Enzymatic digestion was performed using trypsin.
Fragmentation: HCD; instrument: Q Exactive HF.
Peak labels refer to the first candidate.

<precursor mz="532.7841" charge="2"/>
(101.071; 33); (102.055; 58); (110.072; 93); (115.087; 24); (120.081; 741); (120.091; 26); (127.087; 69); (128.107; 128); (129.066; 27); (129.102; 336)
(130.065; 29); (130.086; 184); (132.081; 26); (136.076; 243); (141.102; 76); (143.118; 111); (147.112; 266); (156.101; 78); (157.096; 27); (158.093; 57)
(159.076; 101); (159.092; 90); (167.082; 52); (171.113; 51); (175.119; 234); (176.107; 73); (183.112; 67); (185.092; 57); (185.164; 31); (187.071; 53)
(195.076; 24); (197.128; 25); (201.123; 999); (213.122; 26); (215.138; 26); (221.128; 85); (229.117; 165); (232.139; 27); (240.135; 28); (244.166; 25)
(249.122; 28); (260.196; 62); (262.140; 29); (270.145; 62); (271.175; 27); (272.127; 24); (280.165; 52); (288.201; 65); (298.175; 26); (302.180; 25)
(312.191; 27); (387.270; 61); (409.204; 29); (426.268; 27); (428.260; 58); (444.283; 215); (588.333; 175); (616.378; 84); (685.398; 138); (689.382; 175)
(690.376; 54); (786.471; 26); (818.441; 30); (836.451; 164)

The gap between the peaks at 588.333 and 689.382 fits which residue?
That is a gap of 101.049, so it matches threonine (T) (residue mass 101.048).

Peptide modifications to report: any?
No, none.

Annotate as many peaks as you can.
y1 = 147.112; y2 = 260.196; y4 = 444.283; y6 = 588.333; y7 = 689.382; y8 = 836.451; b2 = 229.117; y1-18 = 129.102; y1-17 = 130.086; y4-18 = 426.268; y8-18 = 818.441; a2 = 201.123; SP-28 internal = 157.096; TG internal = 159.076; SP-18 internal = 167.082; SP internal = 185.092; FT-28 internal = 221.128; FT internal = 249.122; PSL-18 internal = 280.165; PSL internal = 298.175; imm(F) = 120.081

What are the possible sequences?
DIFTGSPSLK
Est. probability: 0.99

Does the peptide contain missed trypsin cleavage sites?
Missed sites: 0.

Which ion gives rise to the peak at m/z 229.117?
The ion observed at m/z 229.117 is b2. It represents the first 2 residues (DI), charge 1+.